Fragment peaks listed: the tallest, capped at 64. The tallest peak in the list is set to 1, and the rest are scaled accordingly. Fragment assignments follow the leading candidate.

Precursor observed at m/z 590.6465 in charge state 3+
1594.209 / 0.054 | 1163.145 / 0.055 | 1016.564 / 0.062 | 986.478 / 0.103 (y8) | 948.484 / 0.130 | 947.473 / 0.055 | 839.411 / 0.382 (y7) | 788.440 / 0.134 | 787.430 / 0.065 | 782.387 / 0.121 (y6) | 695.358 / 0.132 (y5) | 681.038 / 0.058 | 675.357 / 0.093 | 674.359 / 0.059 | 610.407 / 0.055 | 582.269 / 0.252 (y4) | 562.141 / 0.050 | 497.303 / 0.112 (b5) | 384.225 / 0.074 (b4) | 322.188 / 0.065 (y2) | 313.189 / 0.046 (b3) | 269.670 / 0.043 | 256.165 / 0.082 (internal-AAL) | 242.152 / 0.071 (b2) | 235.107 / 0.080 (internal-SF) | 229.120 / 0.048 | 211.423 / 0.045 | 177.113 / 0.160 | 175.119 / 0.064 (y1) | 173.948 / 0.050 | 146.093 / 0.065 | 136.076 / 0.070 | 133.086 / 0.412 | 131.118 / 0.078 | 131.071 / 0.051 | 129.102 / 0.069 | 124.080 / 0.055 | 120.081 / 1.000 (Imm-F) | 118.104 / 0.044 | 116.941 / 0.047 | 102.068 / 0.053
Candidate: LQAALISSFGSLMEFR, 0.99
Precursor error: -0.3 ppm; Explained intensity: 54%; Bond coverage: 11 of 15; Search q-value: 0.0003; Protein: Small ribosomal subunit protein mS43 (MRP1, P10662); Residues: 138-153; Observed mass: 1768.918 Da; Residues the ladder does not order: L1-Q2, I6-S8, M13-E14

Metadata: Species of origin: Saccharomyces cerevisiae. Sample conditions: material: mitochondria. For digestion, trypsin was used. Measured on Orbitrap Exploris 480.